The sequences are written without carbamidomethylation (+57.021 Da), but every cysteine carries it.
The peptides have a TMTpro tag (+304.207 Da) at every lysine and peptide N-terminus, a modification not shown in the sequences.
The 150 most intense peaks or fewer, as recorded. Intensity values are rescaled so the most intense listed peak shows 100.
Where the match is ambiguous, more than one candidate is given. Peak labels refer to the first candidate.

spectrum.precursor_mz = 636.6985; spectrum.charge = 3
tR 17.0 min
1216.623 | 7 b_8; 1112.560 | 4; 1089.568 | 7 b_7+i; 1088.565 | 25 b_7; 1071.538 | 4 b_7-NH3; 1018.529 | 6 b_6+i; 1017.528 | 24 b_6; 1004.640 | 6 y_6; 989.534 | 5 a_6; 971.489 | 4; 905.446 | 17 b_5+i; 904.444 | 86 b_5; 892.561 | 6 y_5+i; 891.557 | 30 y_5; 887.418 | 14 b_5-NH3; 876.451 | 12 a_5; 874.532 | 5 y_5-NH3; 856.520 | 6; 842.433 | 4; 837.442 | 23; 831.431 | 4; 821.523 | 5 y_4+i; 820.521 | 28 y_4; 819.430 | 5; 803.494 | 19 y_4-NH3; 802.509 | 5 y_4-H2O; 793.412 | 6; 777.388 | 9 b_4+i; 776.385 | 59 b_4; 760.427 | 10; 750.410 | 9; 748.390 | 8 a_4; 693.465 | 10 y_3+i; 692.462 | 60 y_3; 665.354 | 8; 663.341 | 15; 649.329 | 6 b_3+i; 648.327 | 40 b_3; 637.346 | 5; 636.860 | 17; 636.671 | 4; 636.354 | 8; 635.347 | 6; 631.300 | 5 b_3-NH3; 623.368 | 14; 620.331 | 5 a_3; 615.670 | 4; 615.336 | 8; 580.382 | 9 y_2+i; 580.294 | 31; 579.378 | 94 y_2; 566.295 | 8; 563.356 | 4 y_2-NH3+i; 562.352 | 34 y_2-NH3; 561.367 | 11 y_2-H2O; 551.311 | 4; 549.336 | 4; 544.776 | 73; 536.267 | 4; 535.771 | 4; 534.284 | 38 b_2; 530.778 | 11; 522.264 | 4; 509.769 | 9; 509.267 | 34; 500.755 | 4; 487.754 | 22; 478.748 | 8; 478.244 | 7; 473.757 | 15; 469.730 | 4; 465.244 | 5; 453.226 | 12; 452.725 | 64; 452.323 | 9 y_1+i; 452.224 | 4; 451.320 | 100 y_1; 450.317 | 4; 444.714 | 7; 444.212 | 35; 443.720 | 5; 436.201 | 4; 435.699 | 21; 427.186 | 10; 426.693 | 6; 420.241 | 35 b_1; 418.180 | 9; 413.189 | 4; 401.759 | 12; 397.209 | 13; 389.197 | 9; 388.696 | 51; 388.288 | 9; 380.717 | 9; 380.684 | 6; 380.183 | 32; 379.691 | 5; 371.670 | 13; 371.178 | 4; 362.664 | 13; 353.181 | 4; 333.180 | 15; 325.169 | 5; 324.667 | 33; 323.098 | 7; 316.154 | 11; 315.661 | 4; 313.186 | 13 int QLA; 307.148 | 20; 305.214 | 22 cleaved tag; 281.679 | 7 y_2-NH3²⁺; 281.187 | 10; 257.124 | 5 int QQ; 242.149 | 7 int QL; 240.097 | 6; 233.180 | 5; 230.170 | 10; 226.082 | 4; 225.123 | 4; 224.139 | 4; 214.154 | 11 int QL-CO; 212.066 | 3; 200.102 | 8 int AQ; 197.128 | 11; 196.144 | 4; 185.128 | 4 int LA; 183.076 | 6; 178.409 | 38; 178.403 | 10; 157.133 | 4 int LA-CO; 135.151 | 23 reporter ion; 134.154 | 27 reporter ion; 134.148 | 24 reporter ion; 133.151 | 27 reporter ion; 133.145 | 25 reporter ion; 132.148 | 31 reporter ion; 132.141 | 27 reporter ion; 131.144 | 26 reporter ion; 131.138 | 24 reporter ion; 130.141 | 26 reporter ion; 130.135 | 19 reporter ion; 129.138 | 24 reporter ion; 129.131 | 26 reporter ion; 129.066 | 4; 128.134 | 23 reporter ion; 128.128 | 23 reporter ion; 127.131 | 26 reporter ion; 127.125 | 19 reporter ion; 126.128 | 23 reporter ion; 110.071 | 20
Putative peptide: N[Deamidated]NNQQLAQLQK [98%]
Monoisotopic mass: 1907.0722 Da
Mass error: +0.8 ppm
Protein match: Nck-associated protein 1 (NCKAP1, Q9Y2A7)
Position in protein: 71-81
Observed mass: 1907.074 Da
Residues whose order the peaks leave open: none

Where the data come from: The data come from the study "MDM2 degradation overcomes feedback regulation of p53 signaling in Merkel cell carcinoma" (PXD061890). This one is from Homo sapiens. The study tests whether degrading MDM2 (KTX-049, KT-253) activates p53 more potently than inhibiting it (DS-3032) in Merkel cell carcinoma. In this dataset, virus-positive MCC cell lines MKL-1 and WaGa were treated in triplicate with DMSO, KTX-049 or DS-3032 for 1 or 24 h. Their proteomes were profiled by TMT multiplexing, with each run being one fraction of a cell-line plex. Digestion protease: trypsin. The measurements used Orbitrap Fusion Lumos as the mass spectrometer and HCD for fragmentation.